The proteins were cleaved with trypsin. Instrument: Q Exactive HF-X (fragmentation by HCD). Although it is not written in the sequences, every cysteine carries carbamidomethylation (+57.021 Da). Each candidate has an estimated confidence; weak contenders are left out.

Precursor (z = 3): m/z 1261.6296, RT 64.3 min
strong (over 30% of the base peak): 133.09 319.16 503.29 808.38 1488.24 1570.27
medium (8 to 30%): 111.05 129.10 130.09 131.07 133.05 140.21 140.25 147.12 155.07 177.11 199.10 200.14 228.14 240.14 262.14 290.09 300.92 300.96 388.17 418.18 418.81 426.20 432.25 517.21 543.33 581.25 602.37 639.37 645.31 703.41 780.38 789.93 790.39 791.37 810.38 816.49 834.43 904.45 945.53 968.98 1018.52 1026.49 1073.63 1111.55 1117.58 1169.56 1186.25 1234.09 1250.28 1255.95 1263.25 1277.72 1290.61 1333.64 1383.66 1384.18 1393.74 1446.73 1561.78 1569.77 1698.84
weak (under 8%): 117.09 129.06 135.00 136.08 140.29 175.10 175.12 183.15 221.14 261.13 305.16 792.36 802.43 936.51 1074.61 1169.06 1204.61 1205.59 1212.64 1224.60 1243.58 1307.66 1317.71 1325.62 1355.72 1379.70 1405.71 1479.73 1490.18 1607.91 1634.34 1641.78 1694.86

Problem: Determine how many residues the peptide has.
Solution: It has 33 residues.

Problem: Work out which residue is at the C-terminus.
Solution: Residue: lysine (K).

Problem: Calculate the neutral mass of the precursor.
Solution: The expression (m/z − 1.00728) × 3 evaluates to 3781.867 Da.

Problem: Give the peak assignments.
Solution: 147.12 y1 +K, 262.14 y2 +D, 319.16 y3 +G, 432.25 y4 +L, 503.29 y5 +A, 602.37 y6 +V, 703.41 y7 +T, 816.49 y8 +L, 945.53 y9 +E, 1073.63 y10 +K, 1277.72 y12 +GF, 639.37 y12^2, 789.93 y14^2 +WD, 904.45 y16^2 +ND, 968.98 y17^2 +E, 1026.49 y18^2 +D, 1111.55 y20^2 +GL, 1169.06 y21^2 +D, 1333.64 y24^2 +SIE, 1488.24 y27^2 +PIV, 1569.77 y28^2 +Y, 228.14 b2 +NL, 388.17 b3 +C, 517.21 b4 +E, 645.31 b5 +K, 808.38 b6 +Y, 1018.52 b8 +PI, 1117.58 b9 +V, 1204.61 b10 +S, 1317.71 b11 +I, 1446.73 b12 +E, 1561.78 b13 +D, 129.10 y1-H2O, 130.09 y1-NH3, 1224.60 y22-H2O^2, 1479.73 y27-NH3^2, 200.14 a2, 780.38 a6, 1255.95 prec-NH3^3, 290.09 int(CE), 418.18 int(CEK), 133.05 imm(C(cam)), 136.08 imm(Y), 1169.56 y21^2+i, 1570.27 y28^2+i

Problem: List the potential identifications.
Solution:
* NLCEKYPIVSIEDGLDENDWDGFKELTVALGDK - firm, 99%